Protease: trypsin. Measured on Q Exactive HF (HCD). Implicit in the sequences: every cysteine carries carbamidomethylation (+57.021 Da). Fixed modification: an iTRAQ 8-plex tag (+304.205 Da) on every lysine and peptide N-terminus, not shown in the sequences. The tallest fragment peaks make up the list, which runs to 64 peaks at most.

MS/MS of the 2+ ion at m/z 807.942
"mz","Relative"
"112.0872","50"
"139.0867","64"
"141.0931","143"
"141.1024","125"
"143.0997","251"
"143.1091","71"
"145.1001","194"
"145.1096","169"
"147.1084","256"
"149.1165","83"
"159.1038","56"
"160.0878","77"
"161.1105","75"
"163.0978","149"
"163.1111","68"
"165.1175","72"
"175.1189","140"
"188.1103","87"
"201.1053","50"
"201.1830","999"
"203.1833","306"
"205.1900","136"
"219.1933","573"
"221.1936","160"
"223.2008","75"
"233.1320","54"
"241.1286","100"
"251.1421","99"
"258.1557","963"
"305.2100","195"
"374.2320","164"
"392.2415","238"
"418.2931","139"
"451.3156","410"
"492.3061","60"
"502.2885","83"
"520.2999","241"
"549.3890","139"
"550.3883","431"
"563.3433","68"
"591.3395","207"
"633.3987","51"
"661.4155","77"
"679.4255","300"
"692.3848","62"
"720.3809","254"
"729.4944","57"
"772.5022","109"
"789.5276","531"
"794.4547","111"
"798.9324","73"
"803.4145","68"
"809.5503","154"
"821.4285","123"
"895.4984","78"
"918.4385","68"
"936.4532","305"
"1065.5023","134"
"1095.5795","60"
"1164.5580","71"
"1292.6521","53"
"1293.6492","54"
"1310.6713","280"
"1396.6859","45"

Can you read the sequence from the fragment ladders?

Precursor neutral mass is 1613.869 Da (m/z 807.942, charge state 2+).

Start at 19.018 (water plus a proton) and follow the y series from the C-terminus:
y1 451.3156: +432.2978 = K(+304.21)
y2 550.3883: +99.0727 = V
y3 679.4255: +129.0372 = E
y4 794.4547: +115.0292 = maybe D
y5 895.4984: +101.0437 = T
y7 1095.5795: +200.0811 = a gap, perhaps A + E
Between the last y ion and the whole peptide (MH+): 519.30 = a gap, perhaps N + T, or Q + S, after taking off the terminal +304.21

Stepping through the b ions from the N-terminus, beginning from a proton (1.007):
b1 392.2415: +391.2342 = S with the terminal +304.21
b2 520.2999: +128.0584 = Q
b3 591.3395: +71.0396 = A
b4 720.3809: +129.0414 = E
b5 821.4285: +101.0476 = T
b6 936.4532: +115.0247 = maybe D
b7 1065.5023: +129.0491 = E
b8 1164.5580: +99.0557 = V
The gap from the last b ion to the whole peptide (MH+, less water) is 432.31, which corresponds to K(+304.21)

These steps get as far as SQAET[115.0247 Da]EVK, leaving the gaps open.

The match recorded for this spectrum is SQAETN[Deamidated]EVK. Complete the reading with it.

N[Deamidated] accounts for the 115.0247 gap (calc. 115.027).
Calculated mass 1613.872 Da; observed 1613.869 Da.

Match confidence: high, 99%
Fragment ions: 550.3883 = y_2, 451.3156 = y_1, 936.4532 = b_6, 679.4255 = y_3, 720.3809 = b_4, 520.2999 = b_2, 392.2415 = b_1, 591.3395 = b_3, 305.2100 = tag ion, 1065.5023 = b_7, 821.4285 = b_5, 794.4547 = y_4, 502.2885 = b_2-H2O, 895.4984 = y_5, 661.4155 = y_3-H2O, 798.9324 = precursor-H2O++, 1164.5580 = b_8, 563.3433 = a_3, 918.4385 = b_6-H2O, 803.4145 = b_5-H2O, 692.3848 = a_4, 492.3061 = a_2, 1095.5795 = y_7